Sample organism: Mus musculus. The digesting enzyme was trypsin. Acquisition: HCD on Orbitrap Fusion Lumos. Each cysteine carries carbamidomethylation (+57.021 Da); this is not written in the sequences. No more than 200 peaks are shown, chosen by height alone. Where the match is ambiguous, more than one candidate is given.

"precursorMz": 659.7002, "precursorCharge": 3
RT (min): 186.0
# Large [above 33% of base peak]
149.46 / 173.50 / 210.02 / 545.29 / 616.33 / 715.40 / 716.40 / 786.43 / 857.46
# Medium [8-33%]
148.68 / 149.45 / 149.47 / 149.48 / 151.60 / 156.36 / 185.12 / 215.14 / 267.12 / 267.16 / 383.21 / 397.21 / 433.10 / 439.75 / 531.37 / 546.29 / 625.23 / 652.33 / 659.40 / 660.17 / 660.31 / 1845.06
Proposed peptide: ELPSAPAVELLAAVAPCLR
Confidence: fairly high
PTMs: only the fixed ones
Molecular formula: C88H149N23O26S
Calculated monoisotopic mass: 1976.0765 Da
Precursor mass error: +1.2 ppm
Order taken from the database: E1-L11, P16-R19
Assignments: 545.29 (y4+), 616.33 (y5+), 715.40 (y6+), 786.43 (y7+), 857.46 (y8+), 215.14 (a2+), 397.21 (internal PAVE), 546.29 (y4+ iso1), 716.40 (y6+ iso1)